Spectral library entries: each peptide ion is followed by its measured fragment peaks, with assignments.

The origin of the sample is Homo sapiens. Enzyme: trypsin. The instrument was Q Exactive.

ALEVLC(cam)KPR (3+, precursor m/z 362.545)
102.0560	107	imm(E)
112.0877	44	imm(R-NH3)
113.1656	50	?
115.0875	70	?
129.1031	240	?
131.1188	73	?
133.0439	205	imm(C(cam))
138.0922	29	?
156.1027	65	?
157.1345	999	a2
159.1136	31	?
175.1200	287	y1
183.1140	344	?
185.1297	125	b2
185.1663	149	?
201.1247	702	int(EV-CO)
211.1088	82	int(EV-H2O)
212.1405	45	?
215.1406	206	int(LE-CO)
229.1196	167	int(EV)
243.1352	221	int(LE)
251.0478	110	?
255.1466	151	y2-NH3
271.1241	81	?
272.1733	493	y2
274.1236	80	int(LC(cam))
280.6540	173	y4^2
289.1344	98	int(C(cam)K)
324.1938	30	?
337.1965	185	y5^2
386.7303	30	y6^2
400.2691	280	y3
442.2465	87	y7-H2O^2
451.2518	60	y7^2
452.6709	61	?
513.3165	62	?
543.2733	55	y4-NH3
560.3007	818	y4
625.3340	53	?
673.3851	692	y5
772.4542	169	y6
901.4919	57	y7
Assignment confidence: 99%

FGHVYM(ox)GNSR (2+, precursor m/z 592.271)
101.0719	45	?
110.0721	999	imm(H)
112.0877	29	imm(R-NH3)
115.0873	22	?
120.0816	91	imm(F)
122.0718	22	?
127.0872	36	?
129.0664	30	?
129.1029	69	?
130.0869	21	?
136.0763	31	imm(Y)
138.0667	61	?
143.1187	38	?
147.1134	31	?
155.0822	45	?
158.0930	33	y1-NH3
164.1188	30	?
167.0562	21	?
167.0934	52	int(GH-CO)
171.0773	21	?
175.1198	75	y1
178.0619	31	?
195.0886	171	int(GH)
204.1350	21	?
209.1406	241	int(HV-CO)
237.1354	150	int(HV)
239.0960	38	?
242.1506	13	?
245.1256	47	y2-NH3
257.1248	20	?
262.1520	20	y2
285.0108	64	?
294.1571	43	int(GHV)
298.1675	28	?
299.0629	23	?
301.1884	63	?
314.1622	38	a3
324.1471	88	b3-H2O
342.1576	520	b3
355.0711	88	?
376.1946	12	y3
413.2307	81	a4
433.2171	85	y4
441.2254	45	b4
452.1739	14	?
458.2277	77	y8-CH4SO^2
469.2184	35	?
490.2248	52	y8^2
516.2549	124	y5-CH4SO
580.2524	32	y5
604.2913	18	b5
636.2730	25	?
662.2916	25	?
679.3181	616	y6-CH4SO
743.3165	182	y6
778.3868	353	y7-CH4SO
842.3857	91	y7
Assignment confidence: 99%